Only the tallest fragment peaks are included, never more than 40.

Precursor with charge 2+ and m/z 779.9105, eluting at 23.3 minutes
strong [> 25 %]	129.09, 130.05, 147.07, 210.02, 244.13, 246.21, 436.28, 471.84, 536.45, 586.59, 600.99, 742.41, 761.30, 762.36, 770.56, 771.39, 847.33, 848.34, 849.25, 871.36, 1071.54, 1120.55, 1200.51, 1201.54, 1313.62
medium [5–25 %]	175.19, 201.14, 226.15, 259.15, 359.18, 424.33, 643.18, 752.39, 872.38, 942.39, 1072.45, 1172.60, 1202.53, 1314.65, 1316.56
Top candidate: AREAGSAVEAEELVK - 0.99
Modified residues: none; Elemental formula: C65H111N19O25; Mass error: +4.2 ppm; Matched intensity: 58%; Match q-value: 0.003; Source protein: Chondroitin sulfate proteoglycan 5 (CSPG5, O95196); Residues: 33-47; Species: Homo sapiens; Observed mass: 1557.806 Da; Order not fixed by the main ion series: A1-A7
Marked peaks: 147.07 = y(1), 246.21 = y(2), 359.18 = y(3), 643.18 = b(7), 742.41 = b(8), 871.36 = b(9), 436.28 = b(9)²⁺, 942.39 = b(10), 471.84 = b(10)²⁺, 1071.54 = b(11), 536.45 = b(11)²⁺, 1200.51 = b(12), 600.99 = b(12)²⁺, 1313.62 = b(13), 129.09 = y(1)-H2O, 1172.60 = a(12), 872.38 = b(9) 13C, 1072.45 = b(11) 13C, 1201.54 = b(12) 13C

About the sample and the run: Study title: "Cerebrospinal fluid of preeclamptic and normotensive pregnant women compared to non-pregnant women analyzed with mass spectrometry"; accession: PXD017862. Species: Homo sapiens. CSF (1 mL) taken before anesthetic administration, centrifuged within one hour, stored at -80 °C; label-free LC-MS/MS on an Orbitrap Fusion Lumos. Recorded for this sample: material: cerebrospinal fluid. Enzyme used for proteolysis: trypsin. Precursors were fragmented using HCD; instrument: Orbitrap Fusion Lumos. MS2 resolution: low (0.5 m/z tolerance).